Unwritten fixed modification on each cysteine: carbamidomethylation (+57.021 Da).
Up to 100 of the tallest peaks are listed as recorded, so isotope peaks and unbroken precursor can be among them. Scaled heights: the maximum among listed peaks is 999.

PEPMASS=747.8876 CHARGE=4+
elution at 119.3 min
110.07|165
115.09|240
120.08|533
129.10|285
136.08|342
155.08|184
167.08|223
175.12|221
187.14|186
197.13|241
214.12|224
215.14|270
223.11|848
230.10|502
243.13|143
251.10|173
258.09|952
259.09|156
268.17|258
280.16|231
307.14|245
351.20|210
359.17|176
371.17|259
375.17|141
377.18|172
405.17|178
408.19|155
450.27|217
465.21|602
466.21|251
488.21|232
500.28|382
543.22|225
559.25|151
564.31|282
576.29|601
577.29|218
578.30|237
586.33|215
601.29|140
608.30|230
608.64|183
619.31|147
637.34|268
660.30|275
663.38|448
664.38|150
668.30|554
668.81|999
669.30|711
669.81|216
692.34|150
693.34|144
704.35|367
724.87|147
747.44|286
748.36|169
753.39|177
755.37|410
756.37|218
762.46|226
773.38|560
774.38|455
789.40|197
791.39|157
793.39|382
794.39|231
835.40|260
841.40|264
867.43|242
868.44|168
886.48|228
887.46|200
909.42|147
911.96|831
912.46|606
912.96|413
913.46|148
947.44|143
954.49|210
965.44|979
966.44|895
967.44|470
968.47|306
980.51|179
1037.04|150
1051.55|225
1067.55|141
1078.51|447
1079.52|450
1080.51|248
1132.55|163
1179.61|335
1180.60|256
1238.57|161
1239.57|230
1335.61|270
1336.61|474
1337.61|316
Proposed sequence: no reliable match

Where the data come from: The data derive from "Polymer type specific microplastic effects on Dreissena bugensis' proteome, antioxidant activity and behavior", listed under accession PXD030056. Source organism: Dreissena rostriformis bugensis. Recorded for this sample: material: digestive gland. The peptides result from digestion with trypsin. The instrument in this experiment was Q Exactive HF-X.